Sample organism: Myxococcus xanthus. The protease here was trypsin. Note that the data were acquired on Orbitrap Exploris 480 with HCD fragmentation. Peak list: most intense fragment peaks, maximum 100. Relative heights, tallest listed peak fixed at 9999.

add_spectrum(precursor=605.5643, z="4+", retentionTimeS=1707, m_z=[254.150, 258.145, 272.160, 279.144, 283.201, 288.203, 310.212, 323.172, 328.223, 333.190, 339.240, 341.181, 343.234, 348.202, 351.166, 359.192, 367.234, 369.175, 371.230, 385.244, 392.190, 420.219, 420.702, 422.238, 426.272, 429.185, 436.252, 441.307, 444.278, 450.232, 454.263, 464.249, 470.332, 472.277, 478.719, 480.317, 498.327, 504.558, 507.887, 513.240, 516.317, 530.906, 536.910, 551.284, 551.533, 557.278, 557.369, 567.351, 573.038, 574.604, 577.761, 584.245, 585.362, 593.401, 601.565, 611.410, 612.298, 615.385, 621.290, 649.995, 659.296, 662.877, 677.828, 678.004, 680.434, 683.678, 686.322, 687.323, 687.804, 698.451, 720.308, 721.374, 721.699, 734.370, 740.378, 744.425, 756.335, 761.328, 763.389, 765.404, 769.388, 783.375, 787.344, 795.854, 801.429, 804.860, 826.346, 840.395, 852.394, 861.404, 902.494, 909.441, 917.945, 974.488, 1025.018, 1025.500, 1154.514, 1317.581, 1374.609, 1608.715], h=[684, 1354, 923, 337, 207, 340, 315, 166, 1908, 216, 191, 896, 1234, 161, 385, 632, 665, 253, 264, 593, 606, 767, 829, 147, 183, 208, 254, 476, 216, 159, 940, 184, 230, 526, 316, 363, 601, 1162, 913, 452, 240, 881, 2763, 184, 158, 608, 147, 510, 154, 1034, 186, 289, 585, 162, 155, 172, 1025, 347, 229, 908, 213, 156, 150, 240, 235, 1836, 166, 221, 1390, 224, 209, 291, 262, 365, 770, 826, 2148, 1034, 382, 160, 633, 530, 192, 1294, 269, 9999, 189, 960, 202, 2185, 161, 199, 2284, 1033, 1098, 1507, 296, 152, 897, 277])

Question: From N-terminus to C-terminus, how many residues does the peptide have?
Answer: The peptide has 23 residues.

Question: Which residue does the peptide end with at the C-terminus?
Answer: Arginine (R).

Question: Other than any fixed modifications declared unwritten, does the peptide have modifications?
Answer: No modification to report.

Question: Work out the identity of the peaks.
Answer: 333.190 [y3], 420.219 [y4], 557.278 [y5], 279.144 [y5^2], 686.322 [y6], 783.375 [y7], 392.190 [y7^2], 840.395 [y8], 420.702 [y8^2], 513.240 [y10^2], 1154.514 [y11], 577.761 [y11^2], 1317.581 [y12], 659.296 [y12^2], 1374.609 [y13], 687.804 [y13^2], 756.335 [y14^2], 504.558 [y14^3], 1608.715 [y15], 804.860 [y15^2], 536.910 [y15^3], 861.404 [y16^2], 574.604 [y16^3], 917.945 [y17^2], 612.298 [y17^3], 974.488 [y18^2], 649.995 [y18^3], 1025.018 [y19^2], 683.678 [y19^3], 721.374 [y20^3], 740.378 [y21^3], 769.388 [y22^3], 258.145 [b3], 371.230 [b4], 472.277 [b5], 585.362 [b6], 698.451 [b7], 795.854 [y15-H2O^2], 852.394 [y16-H2O^2], 909.441 [y17-NH3^2], 454.263 [b5-H2O], 567.351 [b6-H2O], 680.434 [b7-H2O], 343.234 [a4], 557.369 [a6], 254.150 [internal GLT-H2O], 272.160 [internal GLT], 310.212 [internal LTL-H2O], 328.223 [internal LTL], 348.202 [internal LPH], 359.192 [internal SGLT], 385.244 [internal GLTL], 441.307 [internal LTLL], 584.245 [internal PHGYE]

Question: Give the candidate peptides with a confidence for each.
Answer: LSGLTLLLPHGYEGQGPEHSSAR
Certainty: almost certain
Next best: n/a

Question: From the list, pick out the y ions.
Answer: y3, y4, y5, y6, y7, y8, y10, y11, y12, y13, y14, y15, y16, y17, y18, y19, y20, y21 and y22.

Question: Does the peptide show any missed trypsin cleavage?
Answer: None present.

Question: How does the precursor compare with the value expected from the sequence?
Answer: The error is -0.4 ppm relative to the theoretical m/z of 605.5646.